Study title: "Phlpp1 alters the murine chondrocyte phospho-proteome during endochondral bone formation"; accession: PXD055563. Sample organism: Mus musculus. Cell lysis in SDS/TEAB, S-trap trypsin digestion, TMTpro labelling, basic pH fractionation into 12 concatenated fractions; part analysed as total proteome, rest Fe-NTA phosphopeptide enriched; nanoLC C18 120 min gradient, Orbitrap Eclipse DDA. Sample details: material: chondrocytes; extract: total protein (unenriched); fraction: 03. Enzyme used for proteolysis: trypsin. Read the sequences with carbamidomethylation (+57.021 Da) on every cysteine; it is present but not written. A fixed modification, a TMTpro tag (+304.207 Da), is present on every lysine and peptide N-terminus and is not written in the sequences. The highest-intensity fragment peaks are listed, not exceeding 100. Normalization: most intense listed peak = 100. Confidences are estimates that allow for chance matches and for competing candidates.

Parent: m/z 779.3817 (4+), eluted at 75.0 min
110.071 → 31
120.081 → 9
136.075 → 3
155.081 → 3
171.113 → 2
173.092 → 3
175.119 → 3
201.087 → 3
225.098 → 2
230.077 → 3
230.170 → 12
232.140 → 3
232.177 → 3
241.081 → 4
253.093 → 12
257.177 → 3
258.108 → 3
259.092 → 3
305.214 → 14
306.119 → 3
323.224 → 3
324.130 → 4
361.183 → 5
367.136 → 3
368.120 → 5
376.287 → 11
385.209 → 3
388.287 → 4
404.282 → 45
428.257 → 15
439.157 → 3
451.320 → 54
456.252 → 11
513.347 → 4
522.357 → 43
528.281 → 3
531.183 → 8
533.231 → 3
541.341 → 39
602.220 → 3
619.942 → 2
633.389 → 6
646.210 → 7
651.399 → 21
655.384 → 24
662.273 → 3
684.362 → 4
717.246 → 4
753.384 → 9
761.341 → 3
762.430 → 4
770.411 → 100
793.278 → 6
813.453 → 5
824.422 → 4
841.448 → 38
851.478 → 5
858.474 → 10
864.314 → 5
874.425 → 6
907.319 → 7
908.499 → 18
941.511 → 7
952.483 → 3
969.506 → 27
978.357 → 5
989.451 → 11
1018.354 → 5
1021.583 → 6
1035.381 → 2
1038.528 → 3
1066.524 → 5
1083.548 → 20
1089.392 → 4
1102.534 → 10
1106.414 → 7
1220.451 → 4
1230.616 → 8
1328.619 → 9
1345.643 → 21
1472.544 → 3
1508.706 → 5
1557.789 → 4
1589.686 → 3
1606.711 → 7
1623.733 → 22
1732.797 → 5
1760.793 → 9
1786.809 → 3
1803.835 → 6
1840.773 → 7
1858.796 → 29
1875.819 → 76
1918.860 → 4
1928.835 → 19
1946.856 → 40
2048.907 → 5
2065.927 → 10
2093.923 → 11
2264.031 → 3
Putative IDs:
* VHNDAQNFDYDHDAFLGAEEAK [99%]
Elemental formula: C125[13C]14H202N32[15N]4O45
Theoretical neutral mass: 3113.4976 Da
Precursor error: +0.0 ppm
Intensity explained: 80%
Source protein: Calumenin (Calu, O35887)
Organism: Mus musculus
Measured neutral mass: 3113.498 Da
Residues the ladder does not order: A18-E19
Fragment annotation: 770.411: b4; 1875.819: b13; 451.320: y1; 404.282: b1; 522.357: y2; 1946.856: b14; 541.341: b2; 841.448: b5; 110.071: imm(H); 1858.796: b13-NH3; 969.506: b6; 655.384: b3; 1623.733: b11; 651.399: y3; 1345.643: b9; 1083.548: b7; 1928.835: b14-H2O; 908.499: y6; 305.214: cleaved tag; 253.093: internal DH; 2093.923: b15; 376.287: a1; 2065.927: a15; 120.081: imm(F); 1760.793: b12; 1328.619: b9-NH3; 753.384: b4-NH3; 1230.616: b8; 531.183: internal DYDH; 1606.711: b11-NH3; 941.511: a6; 633.389: y3-H2O; 1021.583: y7; 851.478: y5; 813.453: a5; 1508.706: b10; 368.120: internal DHD; 1732.797: a12; 1066.524: b7-NH3; 513.347: a2; 324.130: internal HDA; 762.430: y4-H2O; 241.081: internal EE-H2O; 824.422: b5-NH3; 1918.860: a14; 367.136: internal HND; 173.092: internal AE-CO; 2264.031: b17; 230.077: internal ND; 952.483: b6-NH3; 201.087: internal AE; 439.157: internal DHDA; 136.075: imm(Y); 259.092: internal EE; 258.108: internal GAE; 171.113: internal LG; 225.098: internal DH-CO